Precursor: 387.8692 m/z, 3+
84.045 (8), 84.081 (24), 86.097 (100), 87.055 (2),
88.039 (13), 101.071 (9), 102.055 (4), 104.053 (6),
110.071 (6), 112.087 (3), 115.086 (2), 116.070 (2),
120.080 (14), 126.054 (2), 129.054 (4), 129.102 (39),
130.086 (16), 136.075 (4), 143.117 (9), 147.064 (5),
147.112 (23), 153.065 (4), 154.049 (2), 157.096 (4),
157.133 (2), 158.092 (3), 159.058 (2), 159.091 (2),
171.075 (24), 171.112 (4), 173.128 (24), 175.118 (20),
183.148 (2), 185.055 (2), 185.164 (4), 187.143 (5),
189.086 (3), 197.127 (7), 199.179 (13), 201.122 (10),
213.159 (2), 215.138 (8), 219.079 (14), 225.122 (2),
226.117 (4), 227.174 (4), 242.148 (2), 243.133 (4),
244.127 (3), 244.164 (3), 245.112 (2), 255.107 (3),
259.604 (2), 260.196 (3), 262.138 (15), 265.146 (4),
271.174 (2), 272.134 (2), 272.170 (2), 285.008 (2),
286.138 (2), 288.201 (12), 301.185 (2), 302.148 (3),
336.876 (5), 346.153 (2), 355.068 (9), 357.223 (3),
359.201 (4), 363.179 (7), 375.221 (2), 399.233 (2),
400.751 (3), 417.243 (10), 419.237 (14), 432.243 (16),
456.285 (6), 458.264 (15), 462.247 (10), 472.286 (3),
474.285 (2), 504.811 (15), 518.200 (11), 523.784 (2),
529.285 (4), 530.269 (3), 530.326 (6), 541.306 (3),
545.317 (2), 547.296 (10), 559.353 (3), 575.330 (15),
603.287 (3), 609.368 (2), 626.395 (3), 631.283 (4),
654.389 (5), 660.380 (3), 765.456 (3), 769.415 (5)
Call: DMDRIVGLDK
Reliability: very strong
Mods: none; Elemental formula: C48H84N14O17S; Precursor mass error: -0.2 ppm; Intensity explained: 43%; Bond coverage: 9 of 9; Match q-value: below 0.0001; From protein: Myosin-9 (MYH9, A0A671YFA5); Residues: 627-636; Protein's organism: Sparus aurata; Order not shown by the fragments: none
Peak labels:
ion	m/z
imm(L/I)	86.097
y1-18	129.102
imm(K-17)	84.081
y1	147.112
y4	432.243
y1-17	130.086
y8^2	458.264
y2	262.138
a2	219.079
a1	88.039
b4	518.200
imm(M)	104.053
b5	631.283
y7^2	400.751
y2-18	244.127
imm(R-17)	112.087
a5	603.287
b4^2	259.604
y2-17	245.112
y9^2	523.784
y3	375.221
internal GLD	286.138

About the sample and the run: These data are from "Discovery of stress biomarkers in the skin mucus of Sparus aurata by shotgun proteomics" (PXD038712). Source organism: Sparus aurata. Sample details: material: skin mucus; treatment: hypoxia. Cleavage enzyme: trypsin. Acquisition was done on Q Exactive.